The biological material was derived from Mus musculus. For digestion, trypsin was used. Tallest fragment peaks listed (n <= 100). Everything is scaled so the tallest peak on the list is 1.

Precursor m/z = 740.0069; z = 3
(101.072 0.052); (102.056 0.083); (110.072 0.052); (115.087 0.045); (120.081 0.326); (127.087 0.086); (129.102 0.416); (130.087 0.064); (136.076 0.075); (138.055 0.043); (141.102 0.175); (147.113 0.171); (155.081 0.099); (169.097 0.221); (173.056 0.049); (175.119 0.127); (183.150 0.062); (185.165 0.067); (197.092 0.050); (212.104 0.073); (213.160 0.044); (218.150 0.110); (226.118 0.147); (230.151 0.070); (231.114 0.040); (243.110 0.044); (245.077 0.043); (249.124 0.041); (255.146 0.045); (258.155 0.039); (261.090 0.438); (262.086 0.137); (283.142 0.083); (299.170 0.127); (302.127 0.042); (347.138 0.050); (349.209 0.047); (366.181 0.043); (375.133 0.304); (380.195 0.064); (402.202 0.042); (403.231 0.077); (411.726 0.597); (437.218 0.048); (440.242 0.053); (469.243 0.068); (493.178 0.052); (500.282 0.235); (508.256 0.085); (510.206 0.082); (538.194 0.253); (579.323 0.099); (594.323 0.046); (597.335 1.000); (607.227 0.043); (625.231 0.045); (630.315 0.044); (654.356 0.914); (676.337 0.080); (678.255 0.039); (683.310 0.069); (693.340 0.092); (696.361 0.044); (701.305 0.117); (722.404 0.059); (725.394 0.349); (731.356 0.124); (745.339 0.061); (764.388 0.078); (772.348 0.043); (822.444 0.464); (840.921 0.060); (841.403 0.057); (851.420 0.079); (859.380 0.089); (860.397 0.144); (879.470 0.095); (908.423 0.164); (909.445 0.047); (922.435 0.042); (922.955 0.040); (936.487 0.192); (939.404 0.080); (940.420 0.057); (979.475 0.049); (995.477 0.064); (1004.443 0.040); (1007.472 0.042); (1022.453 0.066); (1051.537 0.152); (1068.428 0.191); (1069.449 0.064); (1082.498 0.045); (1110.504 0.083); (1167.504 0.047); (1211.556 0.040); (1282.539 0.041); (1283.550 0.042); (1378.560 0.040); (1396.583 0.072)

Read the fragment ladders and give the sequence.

The precursor's neutral mass is 2216.999 Da, given m/z 740.0069 and charge 3+.

Reading the y ions from the C-terminus, with water plus a proton (19.018) as the start:
y1 147.113: +128.095 = K
y2 218.150: +71.037 = A
y? 403.231: +185.081 = a mass that would fit A + N, or G + Q
y? 500.282: +97.051 = P
y? 597.335: +97.053 = P
y? 654.356: +57.021 = G
y? 725.394: +71.038 = A
y? 822.444: +97.050 = P
y? 879.470: +57.026 = G
y? 936.487: +57.017 = G
From the final y ion to the whole peptide (MH+): 1281.52 = a gap, left open

b fragments, read from the N-terminus, starting with one proton (1.007):
b2 261.090: +260.083 = a mass that would fit E + M
b3 375.133: +114.043 = N
b4 538.194: +163.061 = Y
b5 625.231: +87.037 = S
b? 939.404: +314.173 = a mass that would fit K + W
b? 1068.428: +129.024 = E
b? 1167.504: +99.076 = V
b? 1282.539: +115.035 = D
b? 1396.583: +114.044 = a mass that would fit N, or G + G

These steps get as far as [260.083 Da]NYS[314.173 Da]EVDGGPAGPP[185.081 Da]AK, leaving the gaps open.

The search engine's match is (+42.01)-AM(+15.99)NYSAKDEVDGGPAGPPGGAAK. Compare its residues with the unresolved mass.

260.083 Da is (+42.01)-AM(+15.99), whose residues add up to 260.083.
314.173 Da is AKD, whose residues add up to 314.159.
185.081 Da is GGA, whose residues add up to 185.080.
The peptide's calculated mass is 2217.001 Da.

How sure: near certain
Interpreted peaks: 597.34 -> y7, 654.36 -> y8, 411.73 -> y10 2+, 822.44 -> y10, 261.09 -> b2, 129.10 -> y1-H2O, 725.39 -> y9, 375.13 -> b3, 538.19 -> b4, 500.28 -> y6, 169.10 -> int(PA), 936.49 -> y12, 1068.43 -> b9, 141.10 -> int(PA-CO), 147.11 -> y1, 226.12 -> int(GPA), 262.09 -> int(M(+15.99)N), 299.17 -> y7 2+, 218.15 -> y2, 155.08 -> int(GP), 879.47 -> y11, 127.09 -> int(GP-CO), 102.06 -> imm(E), 283.14 -> int(GGPA), 939.40 -> b8, 403.23 -> y5, 136.08 -> imm(Y), 212.10 -> int(GGP), 1396.58 -> b13, 130.09 -> y1-NH3, 380.20 -> int(PPGGA), 840.92 -> y19 2+, 440.24 -> y11 2+, 197.09 -> b2-CH4SO, 347.14 -> a3, 979.48 -> y21 2+, 173.06 -> int(DG), 1167.50 -> b10, 625.23 -> b5, 607.23 -> b5-H2O, 245.08 -> int(DE), 1283.55 -> b11 isotope, 922.44 -> y20 2+, 1282.54 -> b11, 1378.56 -> b13-H2O, 678.26 -> b6-H2O